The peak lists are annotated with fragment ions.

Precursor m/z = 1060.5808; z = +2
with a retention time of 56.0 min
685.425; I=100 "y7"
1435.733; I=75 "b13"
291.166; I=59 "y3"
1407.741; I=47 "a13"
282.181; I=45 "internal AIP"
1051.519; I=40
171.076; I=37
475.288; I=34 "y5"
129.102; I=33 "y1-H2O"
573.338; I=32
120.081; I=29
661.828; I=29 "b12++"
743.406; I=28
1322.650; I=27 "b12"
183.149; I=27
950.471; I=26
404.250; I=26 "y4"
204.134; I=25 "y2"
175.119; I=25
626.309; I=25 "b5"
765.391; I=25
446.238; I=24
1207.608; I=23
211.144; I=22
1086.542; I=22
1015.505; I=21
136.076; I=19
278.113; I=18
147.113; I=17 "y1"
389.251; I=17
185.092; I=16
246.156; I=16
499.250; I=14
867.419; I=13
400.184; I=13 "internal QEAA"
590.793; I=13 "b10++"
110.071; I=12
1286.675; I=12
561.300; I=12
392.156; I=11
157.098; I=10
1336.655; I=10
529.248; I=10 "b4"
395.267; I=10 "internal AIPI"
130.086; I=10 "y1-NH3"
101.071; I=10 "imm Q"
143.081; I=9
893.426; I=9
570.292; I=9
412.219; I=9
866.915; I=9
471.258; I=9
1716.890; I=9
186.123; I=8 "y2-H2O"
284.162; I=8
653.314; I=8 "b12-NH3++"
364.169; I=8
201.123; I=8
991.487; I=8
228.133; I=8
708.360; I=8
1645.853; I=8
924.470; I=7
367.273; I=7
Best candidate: GWERPSPIQEAAIPIALSGK (high)
Modifications: none | Molecular formula: C96H154N26O28 | Mass error: +2.1 ppm | Intensity explained: 47% | Bond coverage: 10 of 19 | Protein: ATP-dependent RNA helicase me31b (me31B, P23128) | Residues: 77-96 | Taxon: Drosophila melanogaster | Residues the ladder does not order: G1-R4, S6-E10, P14-I15

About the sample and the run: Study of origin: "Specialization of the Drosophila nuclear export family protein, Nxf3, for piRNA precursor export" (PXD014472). Biological source: Drosophila melanogaster. The sample: strain: w1118; material: ovary; genotype: wild type (control); time: 3-5 days old; treatment: Nxf3 immunoprecipitation; extract: anti-Nxf3 immunoprecipitate, on-bead trypsin digest. For digestion, trypsin was used. Peptides were fragmented with HCD and the spectra were recorded on Q Exactive HF.